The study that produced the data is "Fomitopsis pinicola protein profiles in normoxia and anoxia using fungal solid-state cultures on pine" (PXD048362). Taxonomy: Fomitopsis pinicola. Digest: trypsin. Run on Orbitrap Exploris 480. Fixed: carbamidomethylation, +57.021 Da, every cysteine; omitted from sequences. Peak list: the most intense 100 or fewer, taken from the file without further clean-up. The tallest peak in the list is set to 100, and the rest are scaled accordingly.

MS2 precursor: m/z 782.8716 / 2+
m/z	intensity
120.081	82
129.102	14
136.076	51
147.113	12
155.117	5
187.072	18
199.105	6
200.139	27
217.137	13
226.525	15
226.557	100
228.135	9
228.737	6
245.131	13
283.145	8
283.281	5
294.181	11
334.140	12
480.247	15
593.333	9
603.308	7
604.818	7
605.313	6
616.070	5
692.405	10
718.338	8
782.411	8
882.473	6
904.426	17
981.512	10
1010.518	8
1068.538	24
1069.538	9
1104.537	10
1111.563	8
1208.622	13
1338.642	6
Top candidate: EGFYSGTMVIGEFK
Confidence: 99%
Modified residues: none | Chemical formula: C72H105N15O22S | Share of listed intensity explained: 48% | From protein: leucine--tRNA ligase (FOMPIDRAFT_1054942, S8EYC5) | Measured neutral mass: 1563.729 Da
Assigned peaks: 120.081 (immonium F), 129.102 (y1-H2O), 136.076 (immonium Y), 147.113 (y1), 187.072 (b2), 294.181 (y2), 334.140 (b3), 480.247 (y4), 593.333 (y5), 692.405 (y6), 718.338 (y13^2), 981.512 (y9), 1068.538 (y10), 1069.538 (y10 isotope)